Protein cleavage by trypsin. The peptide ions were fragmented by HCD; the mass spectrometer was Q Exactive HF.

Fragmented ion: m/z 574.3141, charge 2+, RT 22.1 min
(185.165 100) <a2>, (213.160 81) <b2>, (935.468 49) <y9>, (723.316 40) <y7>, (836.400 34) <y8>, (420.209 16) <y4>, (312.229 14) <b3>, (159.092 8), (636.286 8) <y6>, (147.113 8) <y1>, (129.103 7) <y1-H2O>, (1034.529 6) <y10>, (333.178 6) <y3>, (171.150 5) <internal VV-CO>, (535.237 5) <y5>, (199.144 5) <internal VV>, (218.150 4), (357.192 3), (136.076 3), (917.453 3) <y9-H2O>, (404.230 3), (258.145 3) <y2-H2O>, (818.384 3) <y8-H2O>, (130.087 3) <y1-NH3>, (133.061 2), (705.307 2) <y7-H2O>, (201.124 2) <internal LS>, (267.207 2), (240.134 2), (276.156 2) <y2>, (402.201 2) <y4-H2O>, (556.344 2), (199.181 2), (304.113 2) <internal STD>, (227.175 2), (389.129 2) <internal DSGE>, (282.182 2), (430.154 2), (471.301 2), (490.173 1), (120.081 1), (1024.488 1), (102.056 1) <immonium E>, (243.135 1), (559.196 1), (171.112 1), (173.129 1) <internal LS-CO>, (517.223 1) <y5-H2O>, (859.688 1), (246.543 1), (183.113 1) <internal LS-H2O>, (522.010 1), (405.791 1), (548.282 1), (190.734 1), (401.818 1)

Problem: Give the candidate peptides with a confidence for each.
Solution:
* IVVLSTDSGEK (0.99)